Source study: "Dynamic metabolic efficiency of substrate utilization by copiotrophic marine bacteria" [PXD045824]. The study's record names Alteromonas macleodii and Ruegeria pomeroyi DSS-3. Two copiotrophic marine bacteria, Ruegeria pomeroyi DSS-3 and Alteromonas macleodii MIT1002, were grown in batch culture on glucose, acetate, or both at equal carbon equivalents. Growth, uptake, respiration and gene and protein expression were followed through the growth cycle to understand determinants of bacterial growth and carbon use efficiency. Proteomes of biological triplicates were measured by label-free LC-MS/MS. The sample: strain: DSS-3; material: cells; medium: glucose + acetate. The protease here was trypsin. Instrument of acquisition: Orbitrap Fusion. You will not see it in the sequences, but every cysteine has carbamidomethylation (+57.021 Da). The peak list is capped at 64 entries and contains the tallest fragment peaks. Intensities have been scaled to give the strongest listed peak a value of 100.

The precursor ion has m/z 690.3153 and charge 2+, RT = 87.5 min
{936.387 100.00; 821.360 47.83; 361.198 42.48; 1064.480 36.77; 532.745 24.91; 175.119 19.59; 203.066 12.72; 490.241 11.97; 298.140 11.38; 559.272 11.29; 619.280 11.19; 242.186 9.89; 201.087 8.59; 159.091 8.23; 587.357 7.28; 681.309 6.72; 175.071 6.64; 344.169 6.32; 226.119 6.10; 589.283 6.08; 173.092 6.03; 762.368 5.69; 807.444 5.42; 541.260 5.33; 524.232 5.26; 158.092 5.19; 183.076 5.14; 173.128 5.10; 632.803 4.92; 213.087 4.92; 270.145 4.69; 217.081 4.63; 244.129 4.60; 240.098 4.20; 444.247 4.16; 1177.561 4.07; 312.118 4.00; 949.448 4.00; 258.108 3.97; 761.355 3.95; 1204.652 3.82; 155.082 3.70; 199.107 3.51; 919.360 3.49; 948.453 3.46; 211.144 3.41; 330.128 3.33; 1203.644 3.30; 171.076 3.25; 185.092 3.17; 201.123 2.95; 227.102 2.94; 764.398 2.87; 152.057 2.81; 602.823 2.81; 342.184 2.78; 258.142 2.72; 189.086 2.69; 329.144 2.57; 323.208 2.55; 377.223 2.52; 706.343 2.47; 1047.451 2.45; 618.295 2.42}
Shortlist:
1. DSLKDMAEEWR: high
Mods: none
Monoisotopic mass: 1378.6187 Da
Precursor mass error: -1.9 ppm
Backbone bonds with an ion: 9 of 10
Taxon: Ruegeria pomeroyi
Residues whose order the peaks leave open: M6-A7
Identified fragments:
158.09 → y1-NH3
159.09 → W immonium
173.09 → int(AE-CO)
173.13 → int(SL-CO)
175.07 → a2
175.12 → y1
183.08 → int(AE-H2O)
201.09 → int(AE)
201.12 → int(SL)
203.07 → b2
242.19 → int(LK)
244.13 → int(KD)
298.14 → b3-H2O
312.12 → int(AEE-H2O)
330.13 → int(AEE)
344.17 → y2-NH3
361.20 → y2
444.25 → b4
490.24 → y3
524.23 → y8-NH3++
532.75 → y8++
541.26 → b5-H2O
559.27 → b5
589.28 → y9++
619.28 → y4
632.80 → y10++
681.31 → p-H2O++
761.36 → b7
821.36 → y6
919.36 → y7-NH3
936.39 → y7
1047.45 → y8-NH3
1064.48 → y8
1177.56 → y9